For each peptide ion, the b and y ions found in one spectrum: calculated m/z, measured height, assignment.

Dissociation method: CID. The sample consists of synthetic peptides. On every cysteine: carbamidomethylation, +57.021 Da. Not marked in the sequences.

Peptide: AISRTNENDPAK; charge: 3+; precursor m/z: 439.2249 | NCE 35
• '147.113': 99 y1
• '158.105': 99 y3++
• '185.128': 1005 b2
• '218.150': 25 y2
• '265.158': 29 b5++
• '272.160': 34 b3
• '315.203': 1826 y3
• '322.180': 42 b6++
• '337.161': 37 y6++
• '386.701': 253 b7++
• '430.230': 490 y4
• '501.236': 900 b9++
• '522.757': 66 y9++
• '529.309': 162 b5
• '544.273': 955 y5
• '566.273': 10000 y10++
• '622.815': 284 y11++
• '643.352': 25 b6
• '673.315': 157 y6
• '772.395': 33 b7
• '787.358': 49 y7
• '886.438': 2 b8
• '888.406': 7 y8

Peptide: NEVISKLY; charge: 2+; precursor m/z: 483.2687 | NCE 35
• '182.081': 2012 y1
• '244.093': 4978 b2
• '255.650': 2 y4++
• '295.165': 1431 y2
• '312.192': 52 y5++
• '336.190': 179 b6++
• '343.161': 7461 b3
• '361.726': 95 y6++
• '392.732': 365 b7++
• '423.260': 624 y3
• '426.247': 174 y7++
• '456.245': 1841 b4
• '510.292': 3694 y4
• '543.277': 500 b5
• '623.376': 10000 y5
• '671.372': 1571 b6
• '722.445': 8433 y6
• '784.456': 4270 b7
• '851.487': 26 y7

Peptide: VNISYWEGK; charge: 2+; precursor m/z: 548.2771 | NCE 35
• '204.134': 412 y2
• '214.119': 3865 b2
• '260.132': 31 y4++
• '327.203': 1702 b3
• '333.177': 469 y3
• '341.663': 41 y5++
• '385.179': 31 y6++
• '414.235': 771 b4
• '441.721': 573 y7++
• '498.743': 558 y8++
• '519.256': 2245 y4
• '577.298': 517 b5
• '682.320': 3789 y5
• '763.377': 345 b6
• '769.352': 10000 y6
• '882.436': 7451 y7
• '892.420': 569 b7
• '949.441': 226 b8
• '996.479': 808 y8

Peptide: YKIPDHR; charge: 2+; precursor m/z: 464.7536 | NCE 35
• '175.119': 394 y1
• '262.632': 32 y4++
• '292.166': 5122 b2
• '309.168': 3 b5++
• '312.178': 7876 y2
• '319.174': 126 y5++
• '383.222': 467 y6++
• '405.250': 5786 b3
• '427.205': 146 y3
• '502.302': 66 b4
• '524.258': 10000 y4
• '617.329': 5425 b5
• '637.342': 6343 y5
• '754.388': 351 b6
• '765.437': 40 y6

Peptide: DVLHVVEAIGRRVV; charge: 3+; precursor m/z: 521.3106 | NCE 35
• '187.132': 1257 y3++
• '215.103': 871 b2
• '217.155': 27 y2
• '265.182': 14 y4++
• '293.693': 43 y5++
• '328.187': 163 b3
• '332.195': 31 b6++
• '350.235': 260 y6++
• '373.256': 59 y3
• '385.753': 2048 y7++
• '396.716': 31 b7++
• '432.235': 38 b8++
• '450.275': 9668 y8++
• '465.246': 858 b4
• '488.777': 2111 b9++
• '499.809': 2705 y9++
• '529.357': 12 y4
• '549.343': 5483 y10++
• '564.314': 551 b5
• '586.378': 16 y5
• '595.338': 29 b11++
• '617.873': 7324 y11++
• '663.382': 87 b6
• '674.415': 10000 y12++
• '699.462': 3 y6
• '722.923': 39 b13++
• '770.500': 47 y7
• '792.425': 384 b7
• '863.462': 116 b8
• '899.542': 6 y8
• '976.546': 17 b9
• '998.611': 5 y9

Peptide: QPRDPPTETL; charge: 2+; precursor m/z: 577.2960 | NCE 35
• '226.119': 376 b2
• '233.150': 8926 y2
• '362.192': 1089 y3
• '382.220': 614 b3
• '396.704': 316 b7++
• '461.225': 1324 b8++
• '463.240': 564 y4
• '497.247': 6030 b4
• '511.749': 6782 b9++
• '513.267': 1339 y9++
• '594.299': 842 b5
• '657.345': 10000 y6
• '691.352': 31 b6
• '772.372': 499 y7
• '792.400': 923 b7
• '921.442': 2166 b8
• '928.473': 50 y8
• '1022.490': 196 b9
• '1025.526': 238 y9

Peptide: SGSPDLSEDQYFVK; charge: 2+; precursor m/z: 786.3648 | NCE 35
• '232.093': 43 b3
• '246.181': 151 y2
• '329.146': 25 b4
• '393.250': 403 y3
• '444.173': 146 b5
• '556.313': 482 y4
• '557.257': 771 b6
• '564.782': 108 y9++
• '622.296': 23 y10++
• '644.289': 209 b7
• '670.822': 10000 y11++
• '684.372': 535 y5
• '714.338': 1648 y12++
• '742.849': 53 y13++
• '773.331': 165 b8
• '799.398': 645 y6
• '888.358': 228 b9
• '928.441': 1210 y7
• '1015.473': 3281 y8
• '1016.417': 1569 b10
• '1128.557': 804 y9
• '1179.480': 280 b11
• '1243.584': 238 y10
• '1326.548': 254 b12
• '1340.637': 390 y11
• '1425.617': 527 b13
• '1427.669': 48 y12
• '1484.690': 5 y13